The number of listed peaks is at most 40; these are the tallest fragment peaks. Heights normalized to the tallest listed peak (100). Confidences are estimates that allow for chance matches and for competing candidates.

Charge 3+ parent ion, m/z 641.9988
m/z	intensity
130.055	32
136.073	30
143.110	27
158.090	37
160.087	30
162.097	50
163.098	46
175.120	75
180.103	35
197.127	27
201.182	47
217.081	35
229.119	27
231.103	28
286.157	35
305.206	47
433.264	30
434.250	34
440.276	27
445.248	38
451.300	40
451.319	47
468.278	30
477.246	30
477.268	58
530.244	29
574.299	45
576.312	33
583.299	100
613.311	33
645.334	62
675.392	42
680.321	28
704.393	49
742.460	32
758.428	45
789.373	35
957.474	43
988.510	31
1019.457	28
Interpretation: [+304.2054]-GDVQEGEFIAEGGGVR
Confidence in the match: strong, 90%
Calculated mass: 1922.9641 Da
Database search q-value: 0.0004
Protein: Fibrinogen alpha chain (FGA, P14450)
Residues: 1-16
Observed mass: 1922.975 Da
Matched peaks:
m/z 158.090: y1-17
m/z 175.120: y1
m/z 445.248: y5
m/z 477.268: b2
m/z 574.299: y6
m/z 645.334: y7
m/z 704.393: b4
m/z 758.428: y8

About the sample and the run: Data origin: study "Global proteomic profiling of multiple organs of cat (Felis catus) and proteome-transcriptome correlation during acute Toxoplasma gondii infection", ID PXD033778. Species sampled: Felis catus. Experimental condition: time: 7 days post-infection. The digesting enzyme was trypsin. Analysis was carried out on TripleTOF 5600.